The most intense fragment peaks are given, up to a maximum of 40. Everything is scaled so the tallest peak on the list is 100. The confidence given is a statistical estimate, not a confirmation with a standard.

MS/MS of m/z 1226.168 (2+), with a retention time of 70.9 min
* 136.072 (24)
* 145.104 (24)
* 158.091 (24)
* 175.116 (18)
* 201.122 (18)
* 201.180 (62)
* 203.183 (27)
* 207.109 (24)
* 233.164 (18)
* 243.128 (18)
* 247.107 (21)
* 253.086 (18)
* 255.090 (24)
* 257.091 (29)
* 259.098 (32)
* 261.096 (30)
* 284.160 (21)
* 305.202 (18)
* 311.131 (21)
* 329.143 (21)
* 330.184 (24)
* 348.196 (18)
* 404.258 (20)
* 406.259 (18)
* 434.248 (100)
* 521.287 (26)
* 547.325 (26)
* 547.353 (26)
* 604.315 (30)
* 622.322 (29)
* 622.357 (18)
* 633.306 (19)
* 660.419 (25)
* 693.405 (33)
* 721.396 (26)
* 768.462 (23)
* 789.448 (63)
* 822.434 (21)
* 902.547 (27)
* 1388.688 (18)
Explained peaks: immonium Y at 136.072 | y1-NH3 at 158.091 | y1 at 175.116 | internal QAE-H2O at 311.131 | internal QAE at 329.143 | a1 at 406.259 | b1 at 434.248 | b2 at 521.287 | b3-H2O at 604.315 | b3 at 622.322 | a4 at 693.405 | b4 at 721.396 | b5 at 822.434 | y11 at 1388.688
Top hit: [iTRAQ8plex]-ESTVTLQQAEYEFLSFVR
ID confidence: 90%
Alternatives: none found
Chemical formula: C104[13C]7H171N26[15N]O35
Intensity explained: 38%
Bond coverage: 7 of 17
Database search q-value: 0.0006
Protein: Oligoribonuclease, mitochondrial (Rexo2, Q5U1X1)
Order not shown by the fragments: L6-Q7, Q8-V17

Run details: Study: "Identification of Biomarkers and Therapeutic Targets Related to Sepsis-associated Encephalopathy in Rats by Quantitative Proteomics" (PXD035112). The analysed material came from Rattus norvegicus. The study looks for brain proteins altered in sepsis-associated encephalopathy in a rat model. Rats got cecal ligation and puncture (CLP) or sham surgery, whole brains were taken 24 h later, and pooled brain lysates from both groups were compared by isobaric-labelled quantitative proteomics. enzyme=trypsin. Spectra from TripleTOF 5600.